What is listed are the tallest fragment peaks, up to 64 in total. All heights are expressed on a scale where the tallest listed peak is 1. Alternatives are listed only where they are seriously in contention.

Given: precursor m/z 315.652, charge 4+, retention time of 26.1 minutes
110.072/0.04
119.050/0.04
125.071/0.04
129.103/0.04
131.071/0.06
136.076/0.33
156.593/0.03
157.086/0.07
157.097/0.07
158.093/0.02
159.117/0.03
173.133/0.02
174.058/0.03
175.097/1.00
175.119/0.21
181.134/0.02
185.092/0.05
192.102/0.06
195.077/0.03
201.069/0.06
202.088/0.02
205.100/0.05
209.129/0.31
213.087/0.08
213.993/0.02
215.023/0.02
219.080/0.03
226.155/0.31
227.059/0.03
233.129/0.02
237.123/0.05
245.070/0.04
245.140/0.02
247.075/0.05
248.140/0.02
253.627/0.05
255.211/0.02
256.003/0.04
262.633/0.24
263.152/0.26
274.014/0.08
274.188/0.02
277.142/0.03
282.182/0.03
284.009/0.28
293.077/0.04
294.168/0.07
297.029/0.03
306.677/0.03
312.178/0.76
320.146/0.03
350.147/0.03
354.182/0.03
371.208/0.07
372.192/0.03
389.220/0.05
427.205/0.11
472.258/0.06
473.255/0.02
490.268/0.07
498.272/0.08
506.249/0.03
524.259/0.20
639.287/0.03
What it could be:
* KPYTMDPDHR, almost certain, 99%
Elemental formula: C54H82N16O17S
Monoisotopic mass: 1258.5765 Da
Backbone bonds with an ion: 8 of 9
Source protein: AP-3 complex subunit beta-1 (AP3B1, O00203)
Location: 289-298
Neutral mass: 1258.579 Da
Residues the ladder does not order: K1-P2
Matched peaks: imm H at 110.072, imm Y at 136.076, y2++ at 156.593, y1-NH3 at 158.093, y1 at 175.119, DP-CO internal at 185.092, y3-H2O++ at 205.100, b2-NH3 at 209.129, DP internal at 213.087, MD-CO internal at 219.080, b2 at 226.155, b4-NH3++ at 237.123, MD internal at 247.075, y4-H2O++ at 253.627, y4++ at 262.633, y2-H2O at 294.168, y2 at 312.178, y5++ at 320.146, PDH internal at 350.147, b3-H2O at 371.208, b3-NH3 at 372.192, b3 at 389.220, y3 at 427.205, b4-H2O at 472.258, b4 at 490.268, y4-H2O at 506.249, y4 at 524.259, y5 at 639.287

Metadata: The biological material was derived from Homo sapiens. Digestion of the proteins employed trypsin. Fragmentation type: HCD.